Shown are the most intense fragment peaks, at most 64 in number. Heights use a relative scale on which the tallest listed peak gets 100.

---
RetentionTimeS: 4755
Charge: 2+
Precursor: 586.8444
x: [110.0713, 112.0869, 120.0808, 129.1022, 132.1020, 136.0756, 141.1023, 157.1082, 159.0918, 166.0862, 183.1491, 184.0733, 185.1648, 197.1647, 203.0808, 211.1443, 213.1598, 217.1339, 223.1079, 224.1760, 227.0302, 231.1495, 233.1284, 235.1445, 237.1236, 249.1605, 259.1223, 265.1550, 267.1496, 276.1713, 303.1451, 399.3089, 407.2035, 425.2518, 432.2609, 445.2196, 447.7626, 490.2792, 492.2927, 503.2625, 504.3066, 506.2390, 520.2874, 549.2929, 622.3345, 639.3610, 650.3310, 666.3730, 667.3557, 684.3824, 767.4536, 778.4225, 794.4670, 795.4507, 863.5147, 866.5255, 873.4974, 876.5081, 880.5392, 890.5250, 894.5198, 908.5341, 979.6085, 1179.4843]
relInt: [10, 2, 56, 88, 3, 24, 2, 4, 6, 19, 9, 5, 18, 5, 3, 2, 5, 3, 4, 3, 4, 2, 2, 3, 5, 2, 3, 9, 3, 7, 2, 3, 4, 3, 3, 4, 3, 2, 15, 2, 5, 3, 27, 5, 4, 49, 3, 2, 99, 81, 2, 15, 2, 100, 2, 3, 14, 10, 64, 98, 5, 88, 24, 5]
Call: RYSLFKLVF
Confidence: confident
Modified residues: none | Molecular formula: C59H89N13O12 | Precursor error: -1.0 ppm | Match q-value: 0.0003 | Protein match: C-C chemokine receptor-like 2 (CCRL2, O00421) | Position in protein: 233-241 | Protein's organism: Homo sapiens | Residues whose order the peaks leave open: R1-S3
Marked peaks:
* 166.0862 = y(1)
* 265.1550 = y(2)
* 407.2035 = b(3)
* 520.2874 = b(4)
* 667.3557 = b(5)
* 795.4507 = b(6)
* 908.5341 = b(7)
* 504.3066 = b(8) 2+
* 303.1451 = b(2)-NH3
* 503.2625 = b(4)-NH3
* 650.3310 = b(5)-NH3
* 778.4225 = b(6)-NH3
* 890.5250 = b(7)-H2O
* 492.2927 = a(4)
* 639.3610 = a(5)
* 767.4536 = a(6)
* 880.5392 = a(7)
* 185.1648 = int. LV-CO
* 213.1598 = int. LV
* 276.1713 = int. FK
* 112.0869 = immonium R-NH3
* 120.0808 = immonium F
* 136.0756 = immonium Y

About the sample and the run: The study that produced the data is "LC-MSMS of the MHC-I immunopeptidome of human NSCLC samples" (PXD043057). Organism(s): Homo sapiens. Digestion: none; peptides measured without protease treatment. The measurements were made on orbitrap.